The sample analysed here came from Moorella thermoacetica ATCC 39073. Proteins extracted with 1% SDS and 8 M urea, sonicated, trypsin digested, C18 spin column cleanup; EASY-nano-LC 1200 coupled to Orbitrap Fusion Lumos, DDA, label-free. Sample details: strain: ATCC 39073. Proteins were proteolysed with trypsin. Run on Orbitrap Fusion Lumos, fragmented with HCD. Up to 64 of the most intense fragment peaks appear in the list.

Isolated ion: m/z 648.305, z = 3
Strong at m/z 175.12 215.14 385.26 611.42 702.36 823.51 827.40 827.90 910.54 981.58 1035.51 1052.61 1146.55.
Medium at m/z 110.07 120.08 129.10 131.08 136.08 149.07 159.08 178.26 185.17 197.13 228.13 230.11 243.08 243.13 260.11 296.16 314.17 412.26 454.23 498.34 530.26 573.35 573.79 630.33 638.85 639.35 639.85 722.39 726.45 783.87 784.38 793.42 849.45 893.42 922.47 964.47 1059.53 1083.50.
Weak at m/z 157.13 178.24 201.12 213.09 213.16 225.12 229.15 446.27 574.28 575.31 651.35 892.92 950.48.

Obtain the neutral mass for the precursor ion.
1941.893 Da; that is (m/z − 1.00728) times 3.

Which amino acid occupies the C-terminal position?
R, that is, arginine.

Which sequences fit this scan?
SAMSYGSISHEAFESLAR
Posterior probability: 99%

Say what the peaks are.
ion	m/z
y1	175.12
y4	446.27
y5	575.31
y6	722.39
y7	793.42
y8	922.47
y9	1059.53
y9^2	530.26
y10	1146.55
y10^2	573.79
y11^2	630.33
y13^2	702.36
y14^2	783.87
y15^2	827.40
y16^2	892.92
b2	159.08
a2	131.08
imm. H	110.07
imm. F	120.08
imm. Y	136.08
y15^2 iso1	827.90
y16^2 iso1	893.42

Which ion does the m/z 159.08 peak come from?
The ion at m/z 159.08 is b2, corresponding to the first 2 residues (SA), charge 1+.

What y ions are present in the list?
y1, y4, y5, y6, y7, y8, y9, y10, y11, y13, y14, y15 and y16.

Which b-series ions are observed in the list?
b2.